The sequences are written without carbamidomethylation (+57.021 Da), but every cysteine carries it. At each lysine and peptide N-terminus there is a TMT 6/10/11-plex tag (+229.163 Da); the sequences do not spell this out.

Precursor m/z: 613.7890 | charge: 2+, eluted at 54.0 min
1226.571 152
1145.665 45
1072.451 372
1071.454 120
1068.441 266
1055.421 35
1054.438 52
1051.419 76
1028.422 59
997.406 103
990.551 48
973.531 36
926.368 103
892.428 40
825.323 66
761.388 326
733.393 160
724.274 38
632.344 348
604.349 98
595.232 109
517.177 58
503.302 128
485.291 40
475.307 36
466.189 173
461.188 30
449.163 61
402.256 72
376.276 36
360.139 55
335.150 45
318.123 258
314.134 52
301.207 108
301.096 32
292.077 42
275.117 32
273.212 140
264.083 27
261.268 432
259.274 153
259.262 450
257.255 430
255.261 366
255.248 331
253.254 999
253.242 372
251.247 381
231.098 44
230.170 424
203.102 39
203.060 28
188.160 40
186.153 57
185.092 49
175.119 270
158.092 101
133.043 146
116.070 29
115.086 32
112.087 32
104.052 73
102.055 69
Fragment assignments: 175.12 = y1, 335.15 = y2, 466.19 = y3, 595.23 = y4, 724.27 = y5, 825.32 = y6, 926.37 = y7, 301.21 = b1, 402.26 = b2, 503.30 = b3, 632.34 = b4, 761.39 = b5, 892.43 = b6, 158.09 = y1-NH3, 318.12 = y2-NH3, 449.16 = y3-NH3, 485.29 = b3-H2O, 273.21 = a1, 475.31 = a3, 604.35 = a4, 733.39 = a5, 1226.57 = p, 360.14 = TEE internal, 461.19 = TTEE internal, 102.06 = imm(E), 104.05 = imm(M), 112.09 = imm(R-NH3), 133.04 = imm(C(cam)), 230.17 = cleaved tag
Candidate: ATTEEMCR
Confidence: very high
PTMs: only the fixed ones | Calculated mass: 1225.5634 Da | Mass error: +0.0 ppm | Bond coverage: 7 of 7 | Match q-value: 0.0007 | Precursor neutral mass: 1225.563 Da

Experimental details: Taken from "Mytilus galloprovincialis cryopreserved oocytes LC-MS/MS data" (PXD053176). Organism(s): Mytilus galloprovincialis. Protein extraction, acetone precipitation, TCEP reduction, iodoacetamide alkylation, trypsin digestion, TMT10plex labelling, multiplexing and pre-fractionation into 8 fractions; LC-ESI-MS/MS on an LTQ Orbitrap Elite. Conditions of this sample: material: oocytes; multiplexed conditions: seawater control, DMSO 1.5 M, ethylene glycol 1.5 M, each cryoprotectant with flash freezing or monitored slow freezing; fraction: 1. The digest was prepared with trypsin. Mass spectrometer used: LTQ Orbitrap Elite.